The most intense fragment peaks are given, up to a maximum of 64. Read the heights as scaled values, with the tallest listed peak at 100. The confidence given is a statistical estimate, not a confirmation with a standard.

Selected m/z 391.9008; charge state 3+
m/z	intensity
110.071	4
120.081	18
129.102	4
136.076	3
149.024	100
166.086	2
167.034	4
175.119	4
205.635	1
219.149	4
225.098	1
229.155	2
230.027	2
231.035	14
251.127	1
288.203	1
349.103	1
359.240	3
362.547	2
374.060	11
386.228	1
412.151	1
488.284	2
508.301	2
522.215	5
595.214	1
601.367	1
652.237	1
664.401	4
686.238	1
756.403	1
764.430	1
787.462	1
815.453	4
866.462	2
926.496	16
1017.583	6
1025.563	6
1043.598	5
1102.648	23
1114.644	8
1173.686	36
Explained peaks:
m/z 359.240: y3
m/z 488.284: y4
m/z 601.367: y5
m/z 764.430: y6
m/z 1017.583: y8
m/z 205.635: b3++
m/z 815.453: b6
m/z 787.462: a6
m/z 386.228: parent-NH3+++
m/z 1173.686: parent
m/z 136.076: imm(Y)
Match: RPRYLEIRA (confidence 90%)
Intensity explained: 19%
Cleavages seen: 5 of 8
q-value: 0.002
Organism: Homo sapiens
Neutral mass: 1172.681 Da

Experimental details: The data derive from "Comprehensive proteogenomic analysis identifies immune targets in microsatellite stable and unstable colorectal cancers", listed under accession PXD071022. Sample from Homo sapiens. Recorded for this sample: material: primary tumor tissue (colon); clinical group: colorectal adenocarcinoma; extract: HLA class I peptides (W6/32 immunoprecipitation). Digestion enzyme: none used. Source instrument: Orbitrap Ascend.